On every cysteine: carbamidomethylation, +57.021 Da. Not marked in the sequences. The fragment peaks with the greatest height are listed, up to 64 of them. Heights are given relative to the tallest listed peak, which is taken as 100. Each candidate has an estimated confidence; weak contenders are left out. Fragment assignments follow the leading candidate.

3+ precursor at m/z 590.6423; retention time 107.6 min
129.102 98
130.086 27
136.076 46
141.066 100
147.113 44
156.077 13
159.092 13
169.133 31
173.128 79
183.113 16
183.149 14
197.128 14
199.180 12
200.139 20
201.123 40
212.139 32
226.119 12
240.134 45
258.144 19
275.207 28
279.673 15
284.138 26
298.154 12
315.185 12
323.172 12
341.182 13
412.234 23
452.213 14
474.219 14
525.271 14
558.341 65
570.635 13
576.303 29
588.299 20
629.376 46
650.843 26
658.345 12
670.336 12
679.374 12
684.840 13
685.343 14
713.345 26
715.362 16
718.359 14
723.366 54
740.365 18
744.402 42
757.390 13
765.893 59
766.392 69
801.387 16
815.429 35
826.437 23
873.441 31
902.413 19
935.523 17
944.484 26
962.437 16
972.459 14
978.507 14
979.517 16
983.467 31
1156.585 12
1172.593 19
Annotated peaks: 147.113 -> y1 | 275.207 -> y2 | 558.341 -> y4 | 279.673 -> y4++ | 629.376 -> y5 | 744.402 -> y6 | 873.441 -> y7 | 944.484 -> y8 | 1172.593 -> y10 | 650.843 -> y11++ | 715.362 -> y12++ | 765.893 -> y13++ | 815.429 -> y14++ | 141.066 -> b1 | 240.134 -> b2 | 341.182 -> b3 | 713.345 -> b6 | 826.437 -> b7 | 129.102 -> y1-H2O | 130.086 -> y1-NH3 | 323.172 -> b3-H2O | 452.213 -> b4-H2O | 212.139 -> a2 | 173.128 -> int VT-CO | 183.113 -> int VT-H2O | 201.123 -> int VT | 258.144 -> int EK | 284.138 -> int PW | 412.234 -> int PWK | 474.219 -> int TEKD | 159.092 -> imm. W | 766.392 -> y13++ 13C
Possible identities:
1. [Carbamyl]-PVTEKDLAEDAPWKK | 0.99
Modifications: carbamylation on the N-terminus
Formula: C79H124N20O26
Calculated monoisotopic mass: 1768.8996 Da
Error: +3.1 ppm
Matched intensity: 66%
Backbone bonds with an ion: 13 of 14
Precursor neutral mass: 1768.905 Da
Order taken from the database: P12-W13

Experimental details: Organism: Homo sapiens. Conditions of this sample: strain: LoVo. The enzyme used for digestion was trypsin. For these spectra the fragmentation method was HCD.